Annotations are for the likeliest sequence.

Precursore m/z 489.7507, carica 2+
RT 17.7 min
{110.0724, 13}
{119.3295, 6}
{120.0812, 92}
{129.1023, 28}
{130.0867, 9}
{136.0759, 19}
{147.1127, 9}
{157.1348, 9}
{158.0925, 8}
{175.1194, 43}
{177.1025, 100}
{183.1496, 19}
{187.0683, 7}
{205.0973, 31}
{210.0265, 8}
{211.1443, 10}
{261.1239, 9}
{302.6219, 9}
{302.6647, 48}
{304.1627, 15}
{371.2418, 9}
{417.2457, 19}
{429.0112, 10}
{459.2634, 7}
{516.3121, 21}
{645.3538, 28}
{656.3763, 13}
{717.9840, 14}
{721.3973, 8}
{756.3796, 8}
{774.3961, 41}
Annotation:
y1 +R 175.1194
y2 +E 304.1627
y3 +L 417.2457
y4 +V 516.3121
y5 +E 645.3538
y6 +E 774.3961
b2 +GF 205.0973
y1-NH3 158.0925
y6-H2O 756.3796
a2 177.1025
imm(F) 120.0812
Interpretation: GFEEVLER
Reliability: 99%
Calculated monoisotopic mass: 977.4818 Da
Mass error: +5.1 ppm
Explained intensity: 61%
Cleavages seen: 6 of 7
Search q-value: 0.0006
Source protein: RING-type domain-containing protein (LOC100821907, I1HVE9)
Location: 140-147

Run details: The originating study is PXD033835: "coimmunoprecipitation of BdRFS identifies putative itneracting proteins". Biological source: Brachypodium distachyon. Sample conditions: material: leaf; health: healthy; extract: co-immunoprecipitation eluate, in-gel trypsin digest. Proteins were proteolysed with trypsin. Instrument used: Q Exactive HF. Fragmentation used: HCD.